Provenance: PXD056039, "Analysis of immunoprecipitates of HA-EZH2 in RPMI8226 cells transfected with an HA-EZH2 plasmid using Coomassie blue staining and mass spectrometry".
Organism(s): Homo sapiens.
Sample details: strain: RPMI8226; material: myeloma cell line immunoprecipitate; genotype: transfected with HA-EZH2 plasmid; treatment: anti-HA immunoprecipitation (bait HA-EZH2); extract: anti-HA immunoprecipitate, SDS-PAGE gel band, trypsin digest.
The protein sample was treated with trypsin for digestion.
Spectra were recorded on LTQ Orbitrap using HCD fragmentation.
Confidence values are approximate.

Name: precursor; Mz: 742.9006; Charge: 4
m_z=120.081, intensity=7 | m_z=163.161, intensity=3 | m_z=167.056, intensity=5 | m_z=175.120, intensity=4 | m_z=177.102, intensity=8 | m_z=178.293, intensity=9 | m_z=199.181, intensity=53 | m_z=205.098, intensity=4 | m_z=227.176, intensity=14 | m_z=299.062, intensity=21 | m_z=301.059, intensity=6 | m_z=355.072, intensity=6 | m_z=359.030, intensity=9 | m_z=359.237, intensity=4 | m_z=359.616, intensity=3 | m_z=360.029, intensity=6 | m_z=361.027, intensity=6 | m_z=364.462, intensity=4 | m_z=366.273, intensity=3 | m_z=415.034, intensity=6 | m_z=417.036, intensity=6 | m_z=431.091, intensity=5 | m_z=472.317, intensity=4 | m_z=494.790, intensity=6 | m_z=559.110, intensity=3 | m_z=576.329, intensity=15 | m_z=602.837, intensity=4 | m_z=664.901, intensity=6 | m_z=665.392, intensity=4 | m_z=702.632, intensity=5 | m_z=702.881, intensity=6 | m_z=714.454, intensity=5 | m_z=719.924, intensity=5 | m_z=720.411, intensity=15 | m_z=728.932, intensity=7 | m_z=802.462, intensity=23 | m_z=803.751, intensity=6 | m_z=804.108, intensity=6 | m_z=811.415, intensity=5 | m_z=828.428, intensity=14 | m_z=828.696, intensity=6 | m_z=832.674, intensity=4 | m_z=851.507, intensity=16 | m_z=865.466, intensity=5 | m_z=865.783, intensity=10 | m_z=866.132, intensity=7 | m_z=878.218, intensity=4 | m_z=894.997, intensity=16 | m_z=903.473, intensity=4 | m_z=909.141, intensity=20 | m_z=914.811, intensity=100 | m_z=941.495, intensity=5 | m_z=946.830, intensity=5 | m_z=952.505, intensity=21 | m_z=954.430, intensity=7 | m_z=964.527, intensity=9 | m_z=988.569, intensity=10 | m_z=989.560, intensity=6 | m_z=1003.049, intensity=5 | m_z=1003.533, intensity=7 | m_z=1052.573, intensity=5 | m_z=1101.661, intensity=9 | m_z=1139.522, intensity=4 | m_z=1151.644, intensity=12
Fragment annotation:
* 175.12 = y1
* 359.24 = y3
* 472.32 = y4
* 714.45 = y6
* 851.51 = y7
* 988.57 = y8
* 494.79 = y8++
* 1101.66 = y9
* 664.90 = y11++
* 728.93 = y12++
* 802.46 = y13++
* 895.00 = y15++
* 1003.05 = y17++
* 1052.57 = y18++
* 865.78 = y22+++
* 914.81 = y23+++
* 952.51 = y24+++
* 227.18 = b2
* 865.47 = b7
* 964.53 = b8
* 719.92 = y12-H2O++
* 720.41 = y12-NH3++
* 199.18 = a2
* 120.08 = immonium F
Best match: IIFYRDGVSEGQFQQVLHHELLAIR
Match probability: 99%
Modified residues: none
Elemental formula: C136H210N38O37
Theoretical neutral mass: 2967.5719 Da
Precursor error: +0.5 ppm
Intensity explained: 57%
From protein: Protein argonaute-2 (AGO2, Q9UKV8)
Organism: Homo sapiens
Measured neutral mass: 2967.573 Da